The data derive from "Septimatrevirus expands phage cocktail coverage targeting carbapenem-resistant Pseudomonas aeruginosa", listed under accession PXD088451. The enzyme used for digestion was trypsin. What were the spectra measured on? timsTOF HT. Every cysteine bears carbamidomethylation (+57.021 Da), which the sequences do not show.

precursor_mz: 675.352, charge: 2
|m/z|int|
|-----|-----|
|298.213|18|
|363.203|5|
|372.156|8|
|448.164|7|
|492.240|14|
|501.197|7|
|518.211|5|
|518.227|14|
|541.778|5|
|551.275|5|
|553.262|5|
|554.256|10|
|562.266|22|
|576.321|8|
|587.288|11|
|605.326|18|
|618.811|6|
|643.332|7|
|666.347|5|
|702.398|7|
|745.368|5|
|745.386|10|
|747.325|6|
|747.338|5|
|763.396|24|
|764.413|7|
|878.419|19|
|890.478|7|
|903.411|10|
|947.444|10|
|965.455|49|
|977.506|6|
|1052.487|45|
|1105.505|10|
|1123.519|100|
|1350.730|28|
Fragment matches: 363.203 (y3 +STR), 492.240 (y4 +E), 605.326 (y5 +L), 763.396 (y7 +SA), 878.419 (y8 +D), 965.455 (y9 +S), 1052.487 (y10 +S), 1123.519 (y11 +A), 562.266 (y11^2+), 618.811 (y12^2+ +I), 298.213 (b3 +LIA), 745.368 (b8), 745.386 (y7-H2O), 947.444 (y9-H2O), 518.227 (y10-NH3^2+), 1105.505 (y11-H2O), 553.262 (y11-H2O^2+), 666.347 (precursor-H2O^2+)
Leading candidate: LIASSDSALESTR
Confidence in the match: 99%
Lower-ranked matches: -
Mods: none | Calculated monoisotopic mass: 1348.6834 Da | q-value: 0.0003 | Measured neutral mass: 1348.689 Da